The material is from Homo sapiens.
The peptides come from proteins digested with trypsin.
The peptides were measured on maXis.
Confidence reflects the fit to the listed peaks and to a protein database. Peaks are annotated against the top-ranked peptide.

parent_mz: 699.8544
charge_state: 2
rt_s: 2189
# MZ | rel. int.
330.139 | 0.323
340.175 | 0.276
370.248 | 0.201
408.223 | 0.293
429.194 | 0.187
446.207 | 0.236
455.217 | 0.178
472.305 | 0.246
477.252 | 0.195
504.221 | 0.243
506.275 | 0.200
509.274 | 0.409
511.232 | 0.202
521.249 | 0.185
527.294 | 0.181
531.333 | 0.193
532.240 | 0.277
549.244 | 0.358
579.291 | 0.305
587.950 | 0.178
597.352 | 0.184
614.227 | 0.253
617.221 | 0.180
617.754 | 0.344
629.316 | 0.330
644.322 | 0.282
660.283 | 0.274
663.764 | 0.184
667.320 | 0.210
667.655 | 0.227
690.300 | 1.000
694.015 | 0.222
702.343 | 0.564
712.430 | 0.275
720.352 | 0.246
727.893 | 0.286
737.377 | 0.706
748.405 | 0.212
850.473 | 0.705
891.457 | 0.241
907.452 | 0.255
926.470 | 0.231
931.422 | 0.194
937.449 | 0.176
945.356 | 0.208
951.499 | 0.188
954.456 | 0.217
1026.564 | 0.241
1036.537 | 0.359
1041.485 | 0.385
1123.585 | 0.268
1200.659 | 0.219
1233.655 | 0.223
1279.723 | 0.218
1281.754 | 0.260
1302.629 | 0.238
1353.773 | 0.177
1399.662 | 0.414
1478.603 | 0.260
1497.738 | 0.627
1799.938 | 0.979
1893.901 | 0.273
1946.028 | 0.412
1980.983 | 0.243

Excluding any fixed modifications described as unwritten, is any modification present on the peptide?
The answer is no.

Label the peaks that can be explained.
ion	m/z
y3	408.22
y4	509.27
a5	521.25
b5	549.24
b6-H2O	644.32
y6-NH3	720.35
y6	737.38
y7	850.47
y8	1036.54
y9	1123.59

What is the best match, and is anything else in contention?
- AGFSWIEVTFKN: 99%

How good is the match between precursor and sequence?
With a calculated m/z of 699.8563, the error comes to -2.6 ppm.